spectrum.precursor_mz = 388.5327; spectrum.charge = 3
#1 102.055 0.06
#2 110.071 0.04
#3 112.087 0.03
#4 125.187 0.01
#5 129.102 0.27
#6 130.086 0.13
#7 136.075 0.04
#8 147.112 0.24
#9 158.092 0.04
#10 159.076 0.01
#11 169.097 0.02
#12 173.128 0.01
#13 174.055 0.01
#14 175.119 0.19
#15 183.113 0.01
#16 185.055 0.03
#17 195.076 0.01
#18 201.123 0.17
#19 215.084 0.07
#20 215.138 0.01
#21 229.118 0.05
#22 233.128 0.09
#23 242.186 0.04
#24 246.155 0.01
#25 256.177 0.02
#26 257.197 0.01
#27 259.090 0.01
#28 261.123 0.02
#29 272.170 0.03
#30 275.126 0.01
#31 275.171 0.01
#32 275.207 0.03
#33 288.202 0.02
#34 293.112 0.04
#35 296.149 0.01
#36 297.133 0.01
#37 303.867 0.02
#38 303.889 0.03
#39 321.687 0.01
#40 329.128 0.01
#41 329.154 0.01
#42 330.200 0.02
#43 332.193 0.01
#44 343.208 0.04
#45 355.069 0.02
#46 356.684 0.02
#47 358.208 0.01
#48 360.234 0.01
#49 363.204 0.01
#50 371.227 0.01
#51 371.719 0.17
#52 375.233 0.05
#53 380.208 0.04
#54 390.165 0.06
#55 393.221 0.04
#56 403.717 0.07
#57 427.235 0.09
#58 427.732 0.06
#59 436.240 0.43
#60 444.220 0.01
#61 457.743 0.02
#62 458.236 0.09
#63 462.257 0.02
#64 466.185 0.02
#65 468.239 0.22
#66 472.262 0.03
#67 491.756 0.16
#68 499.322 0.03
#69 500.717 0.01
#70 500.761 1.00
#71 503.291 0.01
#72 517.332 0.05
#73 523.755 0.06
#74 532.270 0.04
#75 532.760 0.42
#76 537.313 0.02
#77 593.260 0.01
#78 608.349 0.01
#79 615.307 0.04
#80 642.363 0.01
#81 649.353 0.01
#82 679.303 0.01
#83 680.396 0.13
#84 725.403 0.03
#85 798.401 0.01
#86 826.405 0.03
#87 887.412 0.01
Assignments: 500.761 y8-CH4SO++, 436.240 y7-CH4SO++, 532.760 y8++, 468.239 y7++, 175.119 y1+, 371.719 y6-CH4SO++, 201.123 a2+, 403.717 y6++, 102.055 imm(E), 523.755 y8-H2O++, 375.233 y3+, 229.118 b2+, 158.092 y1-NH3+, 112.087 imm(R-NH3), 288.202 y2+, 330.200 y5++, 358.208 y3-NH3+, 642.363 y5-NH3+, 503.291 y4+, 321.687 y5-NH3++
Hits:
1) VEEM[Oxidation]RQSLR (99%)
PTMs: oxidation on M4
Elemental formula: C46H82N16O17S
Calculated mass: 1162.5765 Da
Mass error: -0.2 ppm
Backbone bonds with an ion: 8 of 8
From protein: NADH dehydrogenase [ubiquinone] iron-sulfur protein 2, mitochondrial (NDUFS2, O75306)
Location: 334-342
Observed mass: 1162.576 Da
Order not fixed by the main ion series: none

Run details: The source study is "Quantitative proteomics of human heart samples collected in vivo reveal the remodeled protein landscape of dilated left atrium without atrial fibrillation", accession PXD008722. The analysed material came from Homo sapiens. Peptides were generated by digestion with trypsin. Fragment spectra were generated by HCD and measured on Q Exactive.